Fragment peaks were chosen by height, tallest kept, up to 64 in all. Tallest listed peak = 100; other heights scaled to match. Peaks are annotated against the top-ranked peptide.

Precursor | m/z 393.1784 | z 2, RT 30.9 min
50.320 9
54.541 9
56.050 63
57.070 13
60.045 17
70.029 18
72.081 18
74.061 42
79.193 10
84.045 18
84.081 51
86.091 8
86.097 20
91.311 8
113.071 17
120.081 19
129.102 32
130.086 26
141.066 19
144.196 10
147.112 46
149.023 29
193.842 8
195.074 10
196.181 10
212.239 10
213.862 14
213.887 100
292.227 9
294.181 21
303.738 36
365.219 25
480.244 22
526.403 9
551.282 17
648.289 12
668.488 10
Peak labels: immonium S = 60.05; immonium K-NH3 = 84.08; immonium F = 120.08; y1-H2O = 129.10; y1-NH3 = 130.09; y1 = 147.11; y2 = 294.18; y3 = 365.22; y4 = 480.24; y5 = 551.28
Peptide matches:
1. M[Oxidation]SADAFK	99%
PTMs: oxidation on M1 | Formula: C33H52N8O12S | Precursor mass error: -0.4 ppm | Share of listed intensity explained: 34% | Observed mass: 784.342 Da | Residues the ladder does not order: M1-S2

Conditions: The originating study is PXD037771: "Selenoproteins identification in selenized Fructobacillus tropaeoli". The sample was prepared from Fructobacillus tropaeoli. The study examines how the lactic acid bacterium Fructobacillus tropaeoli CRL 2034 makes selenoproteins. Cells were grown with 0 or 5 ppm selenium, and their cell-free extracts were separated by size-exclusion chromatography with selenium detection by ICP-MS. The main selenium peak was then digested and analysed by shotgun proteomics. The sample: strain: CRL 2034; material: cell-free extract; medium: MRSf; time: 24 h growth; extract: size-exclusion chromatography selenium peak fraction, trypsin digest. Proteolysis was carried out with trypsin. Fragment spectra were generated by HCD and measured on Q Exactive HF.